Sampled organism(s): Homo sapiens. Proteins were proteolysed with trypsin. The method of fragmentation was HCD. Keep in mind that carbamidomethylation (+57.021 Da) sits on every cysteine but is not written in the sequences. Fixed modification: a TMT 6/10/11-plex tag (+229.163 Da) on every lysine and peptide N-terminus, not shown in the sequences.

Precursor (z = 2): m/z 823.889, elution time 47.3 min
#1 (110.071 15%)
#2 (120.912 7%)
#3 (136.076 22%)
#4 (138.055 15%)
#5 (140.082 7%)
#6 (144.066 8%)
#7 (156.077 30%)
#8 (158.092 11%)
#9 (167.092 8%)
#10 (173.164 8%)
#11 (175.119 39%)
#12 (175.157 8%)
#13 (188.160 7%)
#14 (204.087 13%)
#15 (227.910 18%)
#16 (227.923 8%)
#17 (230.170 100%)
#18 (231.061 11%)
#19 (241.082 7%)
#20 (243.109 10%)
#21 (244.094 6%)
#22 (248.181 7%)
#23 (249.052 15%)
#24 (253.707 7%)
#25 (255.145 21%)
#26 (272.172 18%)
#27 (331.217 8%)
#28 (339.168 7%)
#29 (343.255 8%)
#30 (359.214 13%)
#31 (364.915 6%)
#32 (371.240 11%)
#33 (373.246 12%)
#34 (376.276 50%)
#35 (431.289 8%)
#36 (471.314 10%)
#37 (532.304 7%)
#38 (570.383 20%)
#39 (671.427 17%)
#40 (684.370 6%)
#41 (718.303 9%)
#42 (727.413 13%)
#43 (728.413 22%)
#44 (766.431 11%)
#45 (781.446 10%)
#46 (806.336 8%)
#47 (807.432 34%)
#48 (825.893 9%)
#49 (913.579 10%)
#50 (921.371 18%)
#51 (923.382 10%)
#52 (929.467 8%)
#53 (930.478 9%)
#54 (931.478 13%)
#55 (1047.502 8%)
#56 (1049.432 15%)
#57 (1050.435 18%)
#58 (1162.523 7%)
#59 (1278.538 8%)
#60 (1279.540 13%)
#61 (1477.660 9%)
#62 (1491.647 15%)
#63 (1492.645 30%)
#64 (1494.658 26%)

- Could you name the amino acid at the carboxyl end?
  That is arginine (R).

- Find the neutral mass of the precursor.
  1645.763 Da. Working: subtract the proton mass 1.00728 from the m/z, then multiply by 2.

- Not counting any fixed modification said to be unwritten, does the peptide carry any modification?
  Negative.

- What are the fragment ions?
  [(175.119, "y1 +R"), (272.172, "y2 +P"), (371.240, "y3 +V"), (727.413, "y6 +QVE"), (929.467, "y8 +SD"), (359.214, "b1 +E"), (718.303, "b4 +EDD"), (158.092, "y1-NH3"), (255.145, "y2-NH3"), (331.217, "a1"), (230.170, "cleaved tag"), (930.478, "y8 iso1")]

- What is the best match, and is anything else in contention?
  EEDDSDQVEVPR (confidence 99%)

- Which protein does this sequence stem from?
  G patch domain-containing protein 1 (GPATCH1, Q9BRR8), residues 574 to 585.